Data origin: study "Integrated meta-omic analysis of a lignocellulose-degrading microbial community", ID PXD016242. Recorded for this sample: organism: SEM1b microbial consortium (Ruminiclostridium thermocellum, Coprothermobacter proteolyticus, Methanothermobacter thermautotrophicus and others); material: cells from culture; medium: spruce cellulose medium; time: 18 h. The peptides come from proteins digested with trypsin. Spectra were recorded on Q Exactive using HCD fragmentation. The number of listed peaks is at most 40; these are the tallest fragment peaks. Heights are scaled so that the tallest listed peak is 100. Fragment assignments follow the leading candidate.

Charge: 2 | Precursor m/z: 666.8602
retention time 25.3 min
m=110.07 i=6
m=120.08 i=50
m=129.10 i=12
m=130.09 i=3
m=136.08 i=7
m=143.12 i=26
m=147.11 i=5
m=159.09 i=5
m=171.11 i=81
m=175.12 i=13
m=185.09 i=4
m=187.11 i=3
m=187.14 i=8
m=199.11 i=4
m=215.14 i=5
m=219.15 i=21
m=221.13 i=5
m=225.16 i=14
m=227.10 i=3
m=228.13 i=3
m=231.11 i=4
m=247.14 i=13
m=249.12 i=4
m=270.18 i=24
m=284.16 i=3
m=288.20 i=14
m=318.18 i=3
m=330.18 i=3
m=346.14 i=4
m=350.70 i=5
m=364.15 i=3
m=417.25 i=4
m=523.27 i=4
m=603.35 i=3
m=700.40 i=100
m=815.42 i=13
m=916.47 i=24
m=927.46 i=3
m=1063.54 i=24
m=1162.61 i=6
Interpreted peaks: 175.12 = y1 +R | 288.20 = y2 +L | 603.35 = y5 +SVE | 700.40 = y6 +P | 350.70 = y6++ | 815.42 = y7 +D | 1063.54 = y9 +FT | 1162.61 = y10 +V | 171.11 = b2 +VA | 270.18 = b3 +V | 417.25 = b4 +F | 916.47 = b9 | 523.27 = y9-H2O++ | 143.12 = a2 | 185.09 = int. PS | 187.11 = int. SV | 219.15 = int. VF-CO | 221.13 = int. FT-CO | 231.11 = int. FT-H2O | 247.14 = int. VF | 249.12 = int. FT | 284.16 = int. PSV | 318.18 = int. AVF | 346.14 = int. FTD-H2O | 364.15 = int. FTD | 120.08 = immonium F
Peptide call: VAVFTDPSVELR (near certain)
PTMs: none
Error: -2.0 ppm
Intensity explained: 85%
Bond coverage: 9 of 11
Source protein: Conserved protein (MTH_1088, O27160)
Location: 375-386
Species: Methanothermobacter thermautotrophicus
Precursor neutral mass: 1331.706 Da
Order not shown by the fragments: V1-A2, S8-V9